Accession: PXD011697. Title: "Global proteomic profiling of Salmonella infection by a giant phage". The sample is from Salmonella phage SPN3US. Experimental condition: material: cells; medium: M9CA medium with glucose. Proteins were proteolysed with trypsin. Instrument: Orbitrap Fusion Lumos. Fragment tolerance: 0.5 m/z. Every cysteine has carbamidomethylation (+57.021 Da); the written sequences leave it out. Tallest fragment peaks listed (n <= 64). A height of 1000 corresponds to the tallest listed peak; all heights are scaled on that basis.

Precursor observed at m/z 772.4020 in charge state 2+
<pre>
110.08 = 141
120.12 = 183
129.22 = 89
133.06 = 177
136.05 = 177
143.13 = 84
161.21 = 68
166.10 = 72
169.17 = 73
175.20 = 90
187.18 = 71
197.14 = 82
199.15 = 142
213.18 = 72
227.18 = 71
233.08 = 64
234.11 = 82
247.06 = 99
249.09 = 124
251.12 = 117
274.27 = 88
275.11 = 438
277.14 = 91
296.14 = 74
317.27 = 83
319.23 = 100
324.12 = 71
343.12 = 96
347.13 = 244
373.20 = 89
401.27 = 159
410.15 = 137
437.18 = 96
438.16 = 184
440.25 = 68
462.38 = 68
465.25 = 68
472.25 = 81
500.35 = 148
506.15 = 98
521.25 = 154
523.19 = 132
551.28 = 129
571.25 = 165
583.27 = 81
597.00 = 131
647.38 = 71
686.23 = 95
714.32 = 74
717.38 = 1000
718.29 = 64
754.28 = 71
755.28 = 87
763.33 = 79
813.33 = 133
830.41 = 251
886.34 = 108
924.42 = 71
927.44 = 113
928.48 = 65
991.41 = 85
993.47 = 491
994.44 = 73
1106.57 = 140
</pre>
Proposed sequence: GGCYIYIPVGFVAK (confidence 99%)
PTMs: only the fixed ones
Chemical formula: C74H110N16O18S
Intensity explained: 48%
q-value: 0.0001
From protein: Uncharacterized protein (SPN3US_0244, G5DEY7)
Protein's organism: Salmonella phage
Identified fragments:
<pre>
110.08 = 141 [?]
120.12 = 183 [immonium F]
129.22 = 89 [?]
133.06 = 177 [?]
136.05 = 177 [immonium Y]
143.13 = 84 [?]
161.21 = 68 [?]
166.10 = 72 [?]
169.17 = 73 [?]
175.20 = 90 [?]
187.18 = 71 [?]
197.14 = 82 [?]
199.15 = 142 [?]
213.18 = 72 [?]
227.18 = 71 [?]
233.08 = 64 [?]
234.11 = 82 [?]
247.06 = 99 [a3]
249.09 = 124 [?]
251.12 = 117 [?]
274.27 = 88 [?]
275.11 = 438 [b3]
277.14 = 91 [?]
296.14 = 74 [?]
317.27 = 83 [y3]
319.23 = 100 [?]
324.12 = 71 [?]
343.12 = 96 [?]
347.13 = 244 [?]
373.20 = 89 [?]
401.27 = 159 [?]
410.15 = 137 [a4]
437.18 = 96 [?]
438.16 = 184 [b4]
440.25 = 68 [?]
462.38 = 68 [?]
465.25 = 68 [?]
472.25 = 81 [?]
500.35 = 148 [?]
506.15 = 98 [?]
521.25 = 154 [y5]
523.19 = 132 [a5]
551.28 = 129 [b5]
571.25 = 165 [?]
583.27 = 81 [?]
597.00 = 131 [?]
647.38 = 71 [?]
686.23 = 95 [a6]
714.32 = 74 [b6]
717.38 = 1000 [y7]
718.29 = 64 [y7 M+1]
754.28 = 71 [?]
755.28 = 87 [?]
763.33 = 79 [precursor-18^2]
813.33 = 133 [?]
830.41 = 251 [y8]
886.34 = 108 [?]
924.42 = 71 [b8]
927.44 = 113 [?]
928.48 = 65 [?]
991.41 = 85 [?]
993.47 = 491 [y9]
994.44 = 73 [y9 M+1]
1106.57 = 140 [y10]
</pre>